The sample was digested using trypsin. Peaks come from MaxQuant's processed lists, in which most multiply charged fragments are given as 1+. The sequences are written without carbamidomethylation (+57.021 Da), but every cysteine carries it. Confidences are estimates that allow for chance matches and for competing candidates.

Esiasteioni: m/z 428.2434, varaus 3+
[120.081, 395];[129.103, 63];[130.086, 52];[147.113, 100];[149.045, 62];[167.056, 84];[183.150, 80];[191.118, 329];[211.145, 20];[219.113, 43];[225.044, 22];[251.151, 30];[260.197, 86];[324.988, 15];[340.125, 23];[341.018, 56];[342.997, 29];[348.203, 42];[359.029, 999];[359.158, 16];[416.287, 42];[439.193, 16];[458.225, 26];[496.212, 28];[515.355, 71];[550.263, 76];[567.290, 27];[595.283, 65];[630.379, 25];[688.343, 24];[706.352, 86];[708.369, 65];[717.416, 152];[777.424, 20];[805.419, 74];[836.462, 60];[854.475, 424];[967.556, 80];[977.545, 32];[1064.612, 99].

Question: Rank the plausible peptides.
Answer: AFPLHSDVGVLK
Estimated confidence: firm

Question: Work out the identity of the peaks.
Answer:
854.475  y8
120.081  immonium F
191.118  a2
717.416  y7
147.113  y1
1064.612  y10
260.197  y2
183.150  internal PL-CO
967.556  y9
550.263  internal PLHSD
515.355  y5
129.103  y1-H2O
836.462  y8-H2O
130.086  y1-NH3
219.113  b2
348.203  internal PLH
416.287  y4
251.151  internal LH
630.379  y6
340.125  internal HSD
211.145  internal PL
439.193  internal HSDV
359.158  internal SDVG

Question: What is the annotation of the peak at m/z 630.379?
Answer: That peak, m/z 630.379, is y6: the last 6 residues (DVGVLK), charge 1+.

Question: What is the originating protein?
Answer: Coatomer subunit delta (LOC118276647, A0A9R0DYC7, Spodoptera frugiperda), residues 348 to 359 (not unique: other genes encoding it, 2).

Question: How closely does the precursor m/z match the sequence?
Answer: Theory gives m/z 428.2433; the error is then +0.2 ppm.